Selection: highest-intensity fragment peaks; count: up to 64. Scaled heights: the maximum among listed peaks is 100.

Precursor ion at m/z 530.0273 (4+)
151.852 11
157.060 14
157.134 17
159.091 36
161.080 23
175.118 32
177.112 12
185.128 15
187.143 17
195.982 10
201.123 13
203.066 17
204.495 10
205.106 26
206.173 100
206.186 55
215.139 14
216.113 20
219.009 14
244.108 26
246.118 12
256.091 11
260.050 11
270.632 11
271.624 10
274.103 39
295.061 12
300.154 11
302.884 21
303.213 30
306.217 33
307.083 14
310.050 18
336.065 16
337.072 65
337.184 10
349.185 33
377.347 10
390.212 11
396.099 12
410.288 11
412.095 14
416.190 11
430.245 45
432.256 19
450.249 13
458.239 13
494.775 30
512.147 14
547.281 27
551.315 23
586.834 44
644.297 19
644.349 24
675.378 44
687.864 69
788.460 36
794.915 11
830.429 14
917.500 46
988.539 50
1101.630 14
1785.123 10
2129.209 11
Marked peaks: {"175.12": "y1", "303.21": "y2", "432.26": "y3", "547.28": "y4", "675.38": "y5", "788.46": "y6", "917.50": "y7", "988.54": "y8", "494.78": "y8(2+)", "1101.63": "y9", "551.32": "y9(2+)", "586.83": "y10(2+)", "644.35": "y11(2+)", "687.86": "y12(2+)", "794.92": "y14(2+)", "830.43": "y15(2+)", "215.14": "b2", "458.24": "b4", "644.30": "b6", "450.25": "y7-H2O(2+)", "187.14": "a2", "430.25": "a4", "157.13": "internal AL-CO", "185.13": "internal AL", "203.07": "internal SD", "216.11": "internal GW-CO", "244.11": "internal GW", "256.09": "internal SDA-H2O", "274.10": "internal SDA", "300.15": "internal DAL", "416.19": "internal TGWA", "159.09": "imm W"}
Suggested sequence: LTGWADVSDALAELKDEKR (99%)
Modified residues: none
Chemical formula: C92H149N25O32
Precursor mass error: +0.0 ppm
Matched intensity: 56%
Backbone bonds with an ion: 16 of 18
From protein: Solute carrier family 2, facilitated glucose transporter member 4 (Slc2a4, P14142)
Location: 247-265
Organism: Mus musculus
Measured neutral mass: 2116.080 Da

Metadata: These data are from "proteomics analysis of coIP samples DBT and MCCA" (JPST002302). Derived from Mus musculus. Heart lysates in RIPA buffer immunoprecipitated with anti-DBT, anti-MCCA or IgG on protein G beads; tryptic peptides analysed label-free by nanoLC C18 on Q Exactive HF, positive ESI, data-dependent acquisition. Recorded for this sample: treatment: anti-MCCA antibody pull-down. Proteins were digested with trypsin. The technique used to fragment the peptides was HCD.